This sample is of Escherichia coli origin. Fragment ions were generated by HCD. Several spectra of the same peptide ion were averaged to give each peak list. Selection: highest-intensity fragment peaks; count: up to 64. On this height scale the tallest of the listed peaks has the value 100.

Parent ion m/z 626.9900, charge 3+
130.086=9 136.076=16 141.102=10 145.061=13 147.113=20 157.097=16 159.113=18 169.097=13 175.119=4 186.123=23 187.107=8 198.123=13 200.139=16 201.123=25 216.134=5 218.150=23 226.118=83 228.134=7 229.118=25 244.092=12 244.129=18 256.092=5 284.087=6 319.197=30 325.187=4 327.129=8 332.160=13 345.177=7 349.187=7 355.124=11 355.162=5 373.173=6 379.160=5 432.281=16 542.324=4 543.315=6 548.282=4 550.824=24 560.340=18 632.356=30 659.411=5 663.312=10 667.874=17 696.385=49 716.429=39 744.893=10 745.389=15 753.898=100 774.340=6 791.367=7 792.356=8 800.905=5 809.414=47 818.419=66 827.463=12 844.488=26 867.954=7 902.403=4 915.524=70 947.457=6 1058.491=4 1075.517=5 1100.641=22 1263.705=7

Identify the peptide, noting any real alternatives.
GSVENGAYK(+58.01)AQGVQLTAK 99%

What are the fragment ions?
147.113  y1
218.150  y2
319.197  y3
432.281  y4
560.340  y5
659.411  y6
716.429  y7
844.488  y8
915.524  y9
753.898  y14(2+)
818.419  y15(2+)
867.954  y16(2+)
145.061  b2
244.129  b3
373.173  b4
130.086  y1-NH3
200.139  y2-H2O
201.123  y2-NH3
542.324  y5-H2O
543.315  y5-NH3
827.463  y8-NH3
744.893  y14-H2O(2+)
745.389  y14-NH3(2+)
809.414  y15-H2O(2+)
226.118  b3-H2O
355.162  b4-H2O
216.134  a3
345.177  a4
157.097  GV internal
159.113  SV-CO internal
169.097  SV-H2O internal
187.107  SV internal
228.134  VQ internal
229.118  VE internal
244.092  EN internal
136.076  imm(Y)

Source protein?
Outer membrane protein A (ompA, P0A910), residues 86 to 103.